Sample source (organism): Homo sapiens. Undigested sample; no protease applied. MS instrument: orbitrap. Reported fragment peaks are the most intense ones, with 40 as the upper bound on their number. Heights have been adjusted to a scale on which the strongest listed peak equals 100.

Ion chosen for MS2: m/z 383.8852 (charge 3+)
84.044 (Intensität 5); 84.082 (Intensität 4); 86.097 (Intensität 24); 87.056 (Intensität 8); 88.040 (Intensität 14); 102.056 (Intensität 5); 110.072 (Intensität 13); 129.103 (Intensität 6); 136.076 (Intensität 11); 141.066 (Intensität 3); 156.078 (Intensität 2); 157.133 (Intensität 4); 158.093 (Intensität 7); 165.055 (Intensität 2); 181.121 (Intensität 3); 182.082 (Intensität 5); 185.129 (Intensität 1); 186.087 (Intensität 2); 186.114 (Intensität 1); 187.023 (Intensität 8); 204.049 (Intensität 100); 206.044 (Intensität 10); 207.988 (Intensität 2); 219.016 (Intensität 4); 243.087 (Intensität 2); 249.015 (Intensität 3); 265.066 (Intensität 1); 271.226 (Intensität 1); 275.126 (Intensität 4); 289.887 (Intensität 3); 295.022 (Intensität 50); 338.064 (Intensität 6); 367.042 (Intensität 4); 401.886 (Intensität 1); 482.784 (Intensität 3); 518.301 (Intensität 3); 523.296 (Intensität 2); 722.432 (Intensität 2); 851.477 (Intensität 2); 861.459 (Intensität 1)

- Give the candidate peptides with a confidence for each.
  NAIEKRKQY (prob. 99%)

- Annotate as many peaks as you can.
  imm L/I at 86.097 | imm Y at 136.076 | a1 at 87.056 | a2 at 158.093 | imm E at 102.056 | imm E-H2O at 84.044 | y1 at 182.082 | imm K-NH3 at 84.082 | y7 2+ at 482.784 | y8 2+ at 518.301 | b2 at 186.087 | y6 at 851.477 | y5 at 722.432

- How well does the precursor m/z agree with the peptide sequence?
  Compared with the calculated m/z (383.8840), the error amounts to +3.1 ppm.

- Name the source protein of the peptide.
  EEF1A lysine methyltransferase 2 (EEF1AKMT2, Q5JPI9), residues 165 to 173.